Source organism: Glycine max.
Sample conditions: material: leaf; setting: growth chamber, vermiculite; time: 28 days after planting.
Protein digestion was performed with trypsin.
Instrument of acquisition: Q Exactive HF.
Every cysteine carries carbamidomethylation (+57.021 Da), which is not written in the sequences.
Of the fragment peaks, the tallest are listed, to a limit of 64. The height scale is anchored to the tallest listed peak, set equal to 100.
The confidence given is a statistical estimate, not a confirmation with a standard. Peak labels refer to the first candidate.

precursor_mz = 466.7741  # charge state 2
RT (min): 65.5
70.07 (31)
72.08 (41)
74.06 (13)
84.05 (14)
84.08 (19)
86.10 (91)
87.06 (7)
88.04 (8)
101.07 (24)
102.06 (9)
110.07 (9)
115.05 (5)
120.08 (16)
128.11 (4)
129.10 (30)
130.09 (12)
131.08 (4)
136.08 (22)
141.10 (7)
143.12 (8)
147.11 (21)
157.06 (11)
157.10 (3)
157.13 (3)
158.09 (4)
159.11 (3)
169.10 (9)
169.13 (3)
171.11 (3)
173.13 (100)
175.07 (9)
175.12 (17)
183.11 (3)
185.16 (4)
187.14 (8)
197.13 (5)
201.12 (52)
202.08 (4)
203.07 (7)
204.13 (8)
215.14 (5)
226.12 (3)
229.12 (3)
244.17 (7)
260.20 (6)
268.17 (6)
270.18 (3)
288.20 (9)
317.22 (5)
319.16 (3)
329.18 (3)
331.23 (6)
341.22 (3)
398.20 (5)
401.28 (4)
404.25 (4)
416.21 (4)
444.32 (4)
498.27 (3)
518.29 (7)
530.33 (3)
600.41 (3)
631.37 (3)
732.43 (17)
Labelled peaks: 72.08 imm. V; 74.06 a1; 84.08 imm. K-NH3; 86.10 imm. L/I; 87.06 imm. N; 129.10 y1-H2O; 130.09 y1-NH3; 143.12 int. LG-CO; 147.11 y1; 171.11 int. LG; 173.13 a2; 183.11 b2-H2O; 187.14 int. TL-CO; 197.13 int. TL-H2O; 201.12 b2; 202.08 int. NS; 204.13 y2; 215.14 int. TL; 317.22 y3; 329.18 int. TLN; 404.25 y4; 518.29 y5; 631.37 y6; 732.43 y7
Call: TVTLNSLGK [very strong, 99%]
Elemental formula: C40H73N11O14
Calculated monoisotopic mass: 931.5338 Da
Precursor error: -0.2 ppm
Explained intensity: 61%
Bonds covered: 7 of 8
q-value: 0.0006
Protein match: Aminotransferase class I/classII large domain-containing protein (LOC100818968, I1KA75)
Residues: 277-285
Residues whose order the peaks leave open: T1-V2